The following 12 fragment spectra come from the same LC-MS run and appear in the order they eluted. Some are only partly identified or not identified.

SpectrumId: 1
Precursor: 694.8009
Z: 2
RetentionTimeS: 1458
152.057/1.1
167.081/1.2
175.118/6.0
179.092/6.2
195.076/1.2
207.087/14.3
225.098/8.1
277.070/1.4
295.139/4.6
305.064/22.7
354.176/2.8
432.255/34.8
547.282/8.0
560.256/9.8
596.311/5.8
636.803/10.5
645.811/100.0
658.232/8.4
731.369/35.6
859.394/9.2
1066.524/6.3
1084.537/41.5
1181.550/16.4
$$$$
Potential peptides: not identified

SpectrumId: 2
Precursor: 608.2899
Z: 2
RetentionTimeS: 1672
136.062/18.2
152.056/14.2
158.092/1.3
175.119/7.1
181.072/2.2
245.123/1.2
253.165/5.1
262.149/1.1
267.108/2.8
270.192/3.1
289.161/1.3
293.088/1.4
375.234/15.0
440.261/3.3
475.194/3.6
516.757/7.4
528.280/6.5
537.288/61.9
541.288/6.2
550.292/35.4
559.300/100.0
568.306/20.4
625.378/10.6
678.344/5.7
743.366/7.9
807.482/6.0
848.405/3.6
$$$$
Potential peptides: {"LRTS[+79.9663]TSDLSR": "tentative, 60%", "LRT[+79.9663]STSDLSR": "speculative, 30%"}
Same sequence; the site is what is uncertain.
Protein match: Rho GTPase-activating protein 21 (ARHGAP21, Q5T5U3)
Annotation for the leading candidate:
ion	m/z
y1	175.119
y2	262.149
y3	375.234
y6	678.344
b2	270.192
y1-NH3	158.092
y2-NH3	245.123
y8-H3PO4	848.405
b2-NH3	253.165
b4-H3PO4	440.261
b7-H3PO4	743.366
parent-H3PO4++	559.300

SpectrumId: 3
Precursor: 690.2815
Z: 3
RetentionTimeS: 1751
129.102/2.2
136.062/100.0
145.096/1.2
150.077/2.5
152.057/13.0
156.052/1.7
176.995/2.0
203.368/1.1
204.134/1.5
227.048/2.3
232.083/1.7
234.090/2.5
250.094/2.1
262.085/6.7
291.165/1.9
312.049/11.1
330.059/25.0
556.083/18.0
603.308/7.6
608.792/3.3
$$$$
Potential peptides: {"TC[+57.0215]SDGGPSSELAHS[+79.9663]PTNSGK": "tentative, 40%", "TC[+57.0215]SDGGPSS[+79.9663]ELAHSPTNSGK": "speculative, 5%", "TC[+57.0215]SDGGPS[+79.9663]SELAHSPTNSGK": "speculative, 5%", "TC[+57.0215]S[+79.9663]DGGPSSELAHSPTNSGK": "speculative, 5%"}
Same sequence; the site is what is uncertain.
Annotation for the leading candidate:
ion	m/z
y2	204.134
y3	291.165
y6	603.308
b2	262.085
y1-H2O	129.102
a2	234.090

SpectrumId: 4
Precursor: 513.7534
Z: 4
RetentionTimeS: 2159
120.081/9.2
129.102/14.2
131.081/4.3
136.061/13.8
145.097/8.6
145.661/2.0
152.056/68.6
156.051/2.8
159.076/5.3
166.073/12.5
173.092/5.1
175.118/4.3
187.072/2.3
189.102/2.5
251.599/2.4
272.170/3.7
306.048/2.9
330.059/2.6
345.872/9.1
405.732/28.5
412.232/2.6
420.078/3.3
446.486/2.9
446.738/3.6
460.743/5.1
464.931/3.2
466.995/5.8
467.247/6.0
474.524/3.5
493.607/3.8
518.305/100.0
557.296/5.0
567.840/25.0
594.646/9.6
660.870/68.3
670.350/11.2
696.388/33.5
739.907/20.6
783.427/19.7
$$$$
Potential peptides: {"ATS[+79.9663]FSSAGEVPKPRPPSTR": "good, 85%", "ATSFS[+79.9663]SAGEVPKPRPPSTR": "speculative, 5%", "AT[+79.9663]SFSSAGEVPKPRPPSTR": "speculative, 5%"}
Same sequence; the site is what is uncertain.
Calculated mass: 2050.9837 Da; Matched intensity: 65%; Bond coverage: 9 of 18; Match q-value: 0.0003; Protein match: Zinc finger protein 185 (ZNF185, O15231)
Annotation for the leading candidate:
ion	m/z
y1	175.118
y7++	405.732
y9++	518.305
y9+++	345.872
y10++	567.840
y12++	660.870
y13++	696.388
y14++	739.907
y14+++	493.607
y15++	783.427
b2	173.092
a2	145.097
int SA-CO	131.081
int SA	159.076
int GE	187.072
imm. F	120.081

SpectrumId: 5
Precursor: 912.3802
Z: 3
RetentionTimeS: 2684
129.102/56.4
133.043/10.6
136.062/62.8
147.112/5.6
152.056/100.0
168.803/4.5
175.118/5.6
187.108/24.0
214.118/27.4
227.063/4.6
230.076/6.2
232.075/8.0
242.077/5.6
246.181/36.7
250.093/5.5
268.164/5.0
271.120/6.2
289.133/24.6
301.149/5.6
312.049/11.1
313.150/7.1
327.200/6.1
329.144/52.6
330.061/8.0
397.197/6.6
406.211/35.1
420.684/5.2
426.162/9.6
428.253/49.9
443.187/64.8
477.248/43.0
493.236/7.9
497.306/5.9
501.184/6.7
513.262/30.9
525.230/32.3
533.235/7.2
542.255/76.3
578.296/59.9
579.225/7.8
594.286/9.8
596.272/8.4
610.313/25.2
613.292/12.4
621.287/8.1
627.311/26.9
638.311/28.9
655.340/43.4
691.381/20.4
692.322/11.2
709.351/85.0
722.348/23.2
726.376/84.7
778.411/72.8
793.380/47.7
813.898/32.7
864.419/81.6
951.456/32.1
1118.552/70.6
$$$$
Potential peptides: {"KGGSYTQAASSDS[+79.9663]AQGS[+79.9663]DVSLTAC[+57.0215]KV": "tentative, 50%", "KGGSYTQAASS[+79.9663]DSAQGS[+79.9663]DVSLTAC[+57.0215]KV": "tentative, 40%"}
Same sequence; the site is what is uncertain.
Protein match: HLA class I histocompatibility antigen, A alpha chain (HLA-A, P04439)
Annotation for the leading candidate:
ion	m/z
y2	246.181
y3	406.211
y4	477.248
y5	578.296
y6	691.381
y7	778.411
b5	493.236
b6	594.286
b7	722.348
b8	793.380
b8++	397.197
b9	864.419
b10	951.456
y11-H3PO4	1118.552
b4-NH3	313.150
b6-NH3++	289.133
int TQA	301.149
imm. C(cam)	133.043

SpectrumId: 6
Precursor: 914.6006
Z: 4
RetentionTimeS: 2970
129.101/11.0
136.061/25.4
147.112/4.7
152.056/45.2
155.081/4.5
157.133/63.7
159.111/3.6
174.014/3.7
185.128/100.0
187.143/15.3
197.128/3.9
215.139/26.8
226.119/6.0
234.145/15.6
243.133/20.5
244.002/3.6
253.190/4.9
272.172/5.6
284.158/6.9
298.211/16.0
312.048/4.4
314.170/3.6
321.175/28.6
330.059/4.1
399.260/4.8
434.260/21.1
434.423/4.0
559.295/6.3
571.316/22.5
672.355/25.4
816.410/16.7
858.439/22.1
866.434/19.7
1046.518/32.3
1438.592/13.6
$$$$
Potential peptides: {"IALESEGRPEEQM[+15.9949]ES[+79.9663]DNC[+57.0215]S[+79.9663]GGDDDWTHLSSK": "speculative, 30%", "IALES[+79.9663]EGRPEEQM[+15.9949]ESDNC[+57.0215]S[+79.9663]GGDDDWTHLSSK": "speculative, 30%", "IALES[+79.9663]EGRPEEQM[+15.9949]ES[+79.9663]DNC[+57.0215]SGGDDDWTHLSSK": "speculative, 25%"}
Same sequence; the site is what is uncertain.
Protein match: Sequestosome-1 (SQSTM1, Q13501)
Annotation for the leading candidate:
ion	m/z
y1	147.112
y2	234.145
y3	321.175
y4	434.260
y5	571.316
y6	672.355
y7	858.439
b2	185.128
b3	298.211
y1-H2O	129.101
a2	157.133
int LE-CO	215.139
int LE	243.133
int ALE	314.170

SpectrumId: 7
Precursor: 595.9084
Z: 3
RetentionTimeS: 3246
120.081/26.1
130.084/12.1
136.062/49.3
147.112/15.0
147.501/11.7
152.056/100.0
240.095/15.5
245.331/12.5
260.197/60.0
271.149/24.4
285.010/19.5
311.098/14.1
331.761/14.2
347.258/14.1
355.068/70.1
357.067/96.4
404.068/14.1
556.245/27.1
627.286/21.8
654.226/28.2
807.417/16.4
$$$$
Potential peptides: {"RNS[+79.9663]SEAS[+79.9663]SGDFLDLK": "speculative, 30%", "RNS[+79.9663]SEASS[+79.9663]GDFLDLK": "speculative, 30%", "RNSS[+79.9663]EAS[+79.9663]SGDFLDLK": "speculative, 15%", "RNSS[+79.9663]EASS[+79.9663]GDFLDLK": "speculative, 15%"}
Same sequence; the site is what is uncertain.
Protein match: Jupiter microtubule associated homolog 1 (JPT1, Q9UK76)
Annotation for the leading candidate:
ion	m/z
y1	147.112
y2	260.197
y7	807.417
b2	271.149
b5	654.226
y1-NH3	130.084
b5-H3PO4	556.245
b6-H3PO4	627.286
imm. F	120.081

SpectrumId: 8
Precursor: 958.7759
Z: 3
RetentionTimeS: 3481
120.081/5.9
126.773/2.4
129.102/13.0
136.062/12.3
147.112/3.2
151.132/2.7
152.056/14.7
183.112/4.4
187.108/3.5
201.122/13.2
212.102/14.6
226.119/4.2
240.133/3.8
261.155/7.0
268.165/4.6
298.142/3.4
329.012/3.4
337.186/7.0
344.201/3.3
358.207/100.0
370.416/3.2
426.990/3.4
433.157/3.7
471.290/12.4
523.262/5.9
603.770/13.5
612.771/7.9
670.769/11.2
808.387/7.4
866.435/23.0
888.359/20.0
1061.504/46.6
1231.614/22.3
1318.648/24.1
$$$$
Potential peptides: {"EVSSRPST[+79.9663]PGLS[+79.9663]VVSGISATSEDIPNK": "speculative, 15%", "EVS[+79.9663]SRPST[+79.9663]PGLSVVSGISATSEDIPNK": "speculative, 15%", "EVS[+79.9663]SRPSTPGLS[+79.9663]VVSGISATSEDIPNK": "speculative, 10%", "EVSS[+79.9663]RPST[+79.9663]PGLSVVSGISATSEDIPNK": "speculative, 10%"}
Same sequence; the site is what is uncertain.
Annotation for the leading candidate:
ion	m/z
y1	147.112
y2	261.155
y3	358.207
y4	471.290
y10	1061.504
y12	1231.614
y13	1318.648
y1-H2O	129.102
b3-H2O	298.142
b12-H2O++	670.769
a2	201.122
int VS	187.108
int PN	212.102
int PGL	268.165
int TSED	433.157

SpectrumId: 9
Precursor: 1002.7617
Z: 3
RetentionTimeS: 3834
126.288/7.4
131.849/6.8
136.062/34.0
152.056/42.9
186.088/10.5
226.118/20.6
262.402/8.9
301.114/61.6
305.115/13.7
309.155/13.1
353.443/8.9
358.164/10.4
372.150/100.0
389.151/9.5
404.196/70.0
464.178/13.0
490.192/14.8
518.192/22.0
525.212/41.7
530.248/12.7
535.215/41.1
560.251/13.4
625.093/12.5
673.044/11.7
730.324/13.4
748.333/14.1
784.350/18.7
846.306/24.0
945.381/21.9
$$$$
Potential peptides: {"DANAYPQTVNEDIC[+57.0215]VEELVTSSS[+79.9663]PC[+57.0215]K": "fair, 70%", "DANAYPQTVNEDIC[+57.0215]VEELVTSS[+79.9663]SPC[+57.0215]K": "speculative, 15%"}
Same sequence; the site is what is uncertain.
Protein match: Breast cancer type 2 susceptibility protein (BRCA2, P51587)
Annotation for the leading candidate:
ion	m/z
y3	404.196
y7	846.306
y8	945.381
b3	301.114
b4	372.150
b5	535.215
y5-H3PO4	560.251
y7-H3PO4	748.333
b5-NH3	518.192
int AN	186.088
int PQ	226.118
int DIC[+57.0215]	389.151

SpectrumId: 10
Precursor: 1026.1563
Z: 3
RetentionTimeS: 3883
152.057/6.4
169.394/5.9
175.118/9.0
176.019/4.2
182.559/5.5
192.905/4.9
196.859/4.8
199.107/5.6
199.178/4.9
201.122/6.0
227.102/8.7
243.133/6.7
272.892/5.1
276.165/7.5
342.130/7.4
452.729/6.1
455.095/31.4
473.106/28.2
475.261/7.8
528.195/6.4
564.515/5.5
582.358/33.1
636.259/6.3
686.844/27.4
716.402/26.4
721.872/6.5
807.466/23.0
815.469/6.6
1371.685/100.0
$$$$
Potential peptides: {"GGAGTGGTGS[+79.9663]PQASLEILAPEDSQVLQQATR": "tentative, 40%", "GGAGTGGTGSPQAS[+79.9663]LEILAPEDSQVLQQATR": "speculative, 10%", "GGAGT[+79.9663]GGTGSPQASLEILAPEDSQVLQQATR": "speculative, 5%", "GGAGTGGT[+79.9663]GSPQASLEILAPEDSQVLQQATR": "speculative, 5%"}
Same sequence; the site is what is uncertain.
Annotation for the leading candidate:
ion	m/z
y1	175.118
y2	276.165
y4	475.261
y6	716.402
y7	815.469
y12	1371.685
int PE-CO	199.107
int SL	201.122
int PE	227.102
int LE	243.133
int PED	342.130

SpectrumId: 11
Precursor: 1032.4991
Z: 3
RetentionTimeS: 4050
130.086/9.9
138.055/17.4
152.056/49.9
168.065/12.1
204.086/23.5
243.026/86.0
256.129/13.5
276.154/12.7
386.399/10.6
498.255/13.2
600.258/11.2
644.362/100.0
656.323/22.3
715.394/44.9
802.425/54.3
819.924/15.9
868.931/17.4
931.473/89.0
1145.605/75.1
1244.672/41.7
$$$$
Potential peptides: {"DSELKT[+79.9663]PPS[+79.9663]VGPPSVTVVTLESAPSALEK": "speculative, 35%", "DSELKT[+79.9663]PPSVGPPS[+79.9663]VTVVTLESAPSALEK": "speculative, 20%", "DS[+79.9663]ELKTPPS[+79.9663]VGPPSVTVVTLESAPSALEK": "speculative, 10%", "DSELKT[+79.9663]PPSVGPPSVT[+79.9663]VVTLESAPSALEK": "speculative, 5%"}
Same sequence; the site is what is uncertain.
Annotation for the leading candidate:
ion	m/z
y2	276.154
y6	644.362
y7	715.394
y8	802.425
y9	931.473
y11	1145.605
y12	1244.672
y1-NH3	130.086
b6-H3PO4	656.323
int SAP	256.129
int PSALE	498.255

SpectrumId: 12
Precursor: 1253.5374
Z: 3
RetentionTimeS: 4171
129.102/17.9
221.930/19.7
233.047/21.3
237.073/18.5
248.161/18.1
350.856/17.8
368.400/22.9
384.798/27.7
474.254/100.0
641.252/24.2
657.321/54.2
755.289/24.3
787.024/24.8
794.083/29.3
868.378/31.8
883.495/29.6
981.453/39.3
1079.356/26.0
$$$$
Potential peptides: {"EEGEGMETTDTESVSSASTYTQSLEQLLNS[+79.9663]PETK": "tentative, 60%"}
Annotation:
ion	m/z
y2	248.161
y4	474.254
y5	641.252
y6	755.289
y7	868.378
y8	981.453
y1-H2O	129.102
y6-H3PO4	657.321
y8-H3PO4	883.495

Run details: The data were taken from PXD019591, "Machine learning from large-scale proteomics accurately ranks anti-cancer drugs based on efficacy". Source species: Homo sapiens. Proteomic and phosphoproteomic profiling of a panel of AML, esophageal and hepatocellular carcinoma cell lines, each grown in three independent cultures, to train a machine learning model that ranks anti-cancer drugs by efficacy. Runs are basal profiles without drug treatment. The protein sample was treated with trypsin for digestion. Acquisition instrument: Q Exactive Plus.